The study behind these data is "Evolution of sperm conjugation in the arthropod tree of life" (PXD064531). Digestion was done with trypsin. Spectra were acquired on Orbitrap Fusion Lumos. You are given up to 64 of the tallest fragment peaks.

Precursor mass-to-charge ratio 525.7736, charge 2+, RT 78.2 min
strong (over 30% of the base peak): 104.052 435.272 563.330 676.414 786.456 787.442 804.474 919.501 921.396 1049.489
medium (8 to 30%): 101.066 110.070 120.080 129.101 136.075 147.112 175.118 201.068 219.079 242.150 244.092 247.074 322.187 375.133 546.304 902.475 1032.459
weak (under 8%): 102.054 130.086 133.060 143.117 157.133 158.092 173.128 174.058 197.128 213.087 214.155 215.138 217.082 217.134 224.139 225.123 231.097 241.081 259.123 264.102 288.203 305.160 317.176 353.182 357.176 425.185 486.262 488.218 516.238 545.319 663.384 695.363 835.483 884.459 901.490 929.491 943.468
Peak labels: 175.118 y(1)+ | 322.187 y(2)+ | 435.272 y(3)+ | 563.330 y(4)+ | 676.414 y(5)+ | 804.474 y(6)+ | 919.501 y(7)+ | 247.074 b(2)+ | 375.133 b(3)+ | 488.218 b(4)+ | 158.092 y(1)-NH3+ | 305.160 y(2)-NH3+ | 545.319 y(4)-H2O+ | 546.304 y(4)-NH3+ | 787.442 y(6)-NH3+ | 901.490 y(7)-H2O+ | 902.475 y(7)-NH3+ | 219.079 a(2)+ | 214.155 int(QL-CO) | 242.150 int(QL) | 244.092 int(DQ) | 357.176 int(DQL) | 104.052 M immonium | 120.080 F immonium
Sequence: MDQLQLFR - 99%
Matched intensity: 68%
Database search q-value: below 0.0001
Neutral mass: 1049.533 Da
Residues the ladder does not order: none